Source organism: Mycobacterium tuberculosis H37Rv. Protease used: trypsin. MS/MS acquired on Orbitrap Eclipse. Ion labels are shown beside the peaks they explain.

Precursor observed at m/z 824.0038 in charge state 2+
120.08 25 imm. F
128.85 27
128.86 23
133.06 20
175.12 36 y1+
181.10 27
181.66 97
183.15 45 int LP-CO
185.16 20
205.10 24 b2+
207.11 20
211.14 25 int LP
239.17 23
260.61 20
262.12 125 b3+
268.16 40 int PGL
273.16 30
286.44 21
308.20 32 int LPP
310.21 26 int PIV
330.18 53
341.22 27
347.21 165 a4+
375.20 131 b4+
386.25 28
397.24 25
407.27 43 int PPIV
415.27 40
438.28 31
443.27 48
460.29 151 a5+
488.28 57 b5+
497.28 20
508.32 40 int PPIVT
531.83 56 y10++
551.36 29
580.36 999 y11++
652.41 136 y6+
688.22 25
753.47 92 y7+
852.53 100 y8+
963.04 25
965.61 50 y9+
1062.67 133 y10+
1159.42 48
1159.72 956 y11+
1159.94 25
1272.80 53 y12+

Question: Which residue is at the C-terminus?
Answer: R, arginine.

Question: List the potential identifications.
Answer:
- GFGLLPPIVTPPGLLR	99%

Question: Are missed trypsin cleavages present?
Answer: Count: 0.

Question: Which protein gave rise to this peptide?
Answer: Uncharacterized NTE family protein Rv2565 (Rv2565, P9WIY7), residues 490 to 505.

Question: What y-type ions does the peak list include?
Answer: y1, y6, y7, y8, y9, y10, y11 and y12.

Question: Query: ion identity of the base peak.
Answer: At m/z 580.36: y11++, corresponding to the last 11 residues (PPIVTPPGLLR), charge 2+.